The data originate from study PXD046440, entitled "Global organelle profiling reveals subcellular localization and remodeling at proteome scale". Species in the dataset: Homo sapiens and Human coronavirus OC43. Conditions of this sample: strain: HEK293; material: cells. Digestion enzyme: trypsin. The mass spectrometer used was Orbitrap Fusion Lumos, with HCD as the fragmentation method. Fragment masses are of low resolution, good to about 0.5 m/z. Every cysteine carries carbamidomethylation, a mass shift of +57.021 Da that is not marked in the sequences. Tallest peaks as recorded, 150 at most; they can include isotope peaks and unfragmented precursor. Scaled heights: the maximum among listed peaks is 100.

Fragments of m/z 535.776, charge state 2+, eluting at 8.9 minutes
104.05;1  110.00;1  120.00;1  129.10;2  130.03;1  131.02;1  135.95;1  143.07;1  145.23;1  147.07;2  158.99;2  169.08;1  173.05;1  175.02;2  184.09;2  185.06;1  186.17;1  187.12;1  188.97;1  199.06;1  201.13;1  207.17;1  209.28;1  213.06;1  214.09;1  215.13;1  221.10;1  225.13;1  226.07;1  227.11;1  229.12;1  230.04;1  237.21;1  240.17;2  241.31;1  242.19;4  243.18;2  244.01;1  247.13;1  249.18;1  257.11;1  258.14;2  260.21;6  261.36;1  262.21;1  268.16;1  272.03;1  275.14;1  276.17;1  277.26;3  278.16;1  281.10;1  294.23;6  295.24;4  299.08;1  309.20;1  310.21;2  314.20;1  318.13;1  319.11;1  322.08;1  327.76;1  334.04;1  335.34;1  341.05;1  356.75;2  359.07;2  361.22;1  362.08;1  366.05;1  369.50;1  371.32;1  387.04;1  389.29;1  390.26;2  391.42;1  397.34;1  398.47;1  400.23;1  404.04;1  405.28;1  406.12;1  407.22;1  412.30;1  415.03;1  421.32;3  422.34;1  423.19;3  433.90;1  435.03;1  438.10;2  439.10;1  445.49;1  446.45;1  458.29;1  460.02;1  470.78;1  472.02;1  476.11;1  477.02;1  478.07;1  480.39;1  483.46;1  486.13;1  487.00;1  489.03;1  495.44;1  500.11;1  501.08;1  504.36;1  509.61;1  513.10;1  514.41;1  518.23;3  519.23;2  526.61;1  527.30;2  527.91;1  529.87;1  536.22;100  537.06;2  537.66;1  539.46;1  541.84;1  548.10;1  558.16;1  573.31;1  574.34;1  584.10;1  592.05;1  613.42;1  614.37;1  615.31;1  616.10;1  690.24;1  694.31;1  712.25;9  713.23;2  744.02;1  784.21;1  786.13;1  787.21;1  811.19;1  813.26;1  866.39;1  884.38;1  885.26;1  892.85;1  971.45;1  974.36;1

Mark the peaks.
ion	m/z
y1 +K	147.07
y2 +Q	275.14
y3 +D	390.26
y6 +GPA	615.31
y7 +P	712.25
y7++	356.75
y8 +T	813.26
y9 +A	884.38
y10 +S	971.45
b2 +VS	187.12
b3 +A	258.14
b4 +T	359.07
y1-H2O	129.10
y2-H2O	257.11
y7-H2O	694.31
y9-H2O	866.39
b2-H2O	169.08
b3-H2O	240.17
b4-H2O	341.05
a2	158.99
prec-H2O++	526.61
y3 isotope	391.42
y7 isotope	713.23
y9 isotope	885.26

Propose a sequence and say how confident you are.
VSATPGPADQK
Chance of being right: 0.98
Other candidates: nothing close

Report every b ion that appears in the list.
b2, b3 and b4.

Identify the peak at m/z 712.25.
m/z 712.25 corresponds to y7, i.e. the last 7 residues (PGPADQK), charge 1+.

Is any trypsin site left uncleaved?
The peptide contains none.